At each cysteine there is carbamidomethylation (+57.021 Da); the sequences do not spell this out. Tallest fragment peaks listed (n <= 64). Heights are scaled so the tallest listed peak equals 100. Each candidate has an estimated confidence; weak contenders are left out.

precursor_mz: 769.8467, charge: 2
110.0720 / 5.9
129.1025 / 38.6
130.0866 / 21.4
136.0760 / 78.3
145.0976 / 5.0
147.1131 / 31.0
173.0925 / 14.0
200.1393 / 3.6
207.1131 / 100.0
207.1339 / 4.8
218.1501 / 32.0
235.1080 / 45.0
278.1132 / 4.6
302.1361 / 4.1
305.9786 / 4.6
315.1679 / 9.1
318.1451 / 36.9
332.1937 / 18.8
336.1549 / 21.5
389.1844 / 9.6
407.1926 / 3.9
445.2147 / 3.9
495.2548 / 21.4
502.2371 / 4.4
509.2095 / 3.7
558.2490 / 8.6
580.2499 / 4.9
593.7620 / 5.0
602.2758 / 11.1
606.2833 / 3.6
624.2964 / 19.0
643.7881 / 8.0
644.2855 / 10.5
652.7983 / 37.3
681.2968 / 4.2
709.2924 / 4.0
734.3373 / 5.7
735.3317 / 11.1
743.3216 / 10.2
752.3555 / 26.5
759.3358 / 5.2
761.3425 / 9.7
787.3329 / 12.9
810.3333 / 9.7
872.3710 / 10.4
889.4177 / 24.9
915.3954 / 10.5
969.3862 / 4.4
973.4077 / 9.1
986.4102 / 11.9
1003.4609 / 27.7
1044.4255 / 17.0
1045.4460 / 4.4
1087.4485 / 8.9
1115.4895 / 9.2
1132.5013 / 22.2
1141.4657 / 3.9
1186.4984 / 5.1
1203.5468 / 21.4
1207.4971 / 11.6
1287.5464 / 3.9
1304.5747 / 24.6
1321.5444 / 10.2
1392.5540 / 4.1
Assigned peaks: [(147.1131, "y1"), (218.1501, "y2"), (332.1937, "y3"), (495.2548, "y4"), (624.2964, "y5"), (752.3555, "y6"), (889.4177, "y7"), (445.2147, "y7^2"), (1003.4609, "y8"), (502.2371, "y8^2"), (1132.5013, "y9"), (1203.5468, "y10"), (602.2758, "y10^2"), (1304.5747, "y11"), (652.7983, "y11^2"), (734.3373, "y12^2"), (235.1080, "b2"), (336.1549, "b3"), (407.1926, "b4"), (787.3329, "b7"), (915.3954, "b8"), (1044.4255, "b9"), (1207.4971, "b10"), (1321.5444, "b11"), (129.1025, "y1-H2O"), (130.0866, "y1-NH3"), (200.1393, "y2-H2O"), (315.1679, "y3-NH3"), (606.2833, "y5-H2O"), (735.3317, "y6-NH3"), (1115.4895, "y9-NH3"), (558.2490, "y9-NH3^2"), (1186.4984, "y10-NH3"), (593.7620, "y10-NH3^2"), (1287.5464, "y11-NH3"), (643.7881, "y11-H2O^2"), (644.2855, "y11-NH3^2"), (318.1451, "b3-H2O"), (389.1844, "b4-H2O"), (207.1131, "a2"), (761.3425, "p-NH3^2"), (145.0976, "int(TA-CO)"), (173.0925, "int(TA)"), (278.1132, "int(YN)"), (302.1361, "int(TAE)"), (509.2095, "int(ENHQ)"), (110.0720, "Imm-H"), (136.0760, "Imm-Y")]
Putative peptide: AYTAENHQEYNAK [0.99]
Mods: none | Monoisotopic mass: 1537.6797 Da | Intensity explained: 89% | Backbone bonds with an ion: 12 of 12 | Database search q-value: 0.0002 | Residues whose order the peaks leave open: none

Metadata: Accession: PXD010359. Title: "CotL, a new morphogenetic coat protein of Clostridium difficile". Derived from Clostridioides difficile 630. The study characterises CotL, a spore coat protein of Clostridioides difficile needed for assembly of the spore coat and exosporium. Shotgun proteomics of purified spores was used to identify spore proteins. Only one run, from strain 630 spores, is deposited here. Recorded for this sample: strain: 630; material: spores; extract: total spore proteins, urea 8 M. Enzymatic digestion was performed using trypsin. Fragmentation by HCD; spectra measured on Q Exactive HF.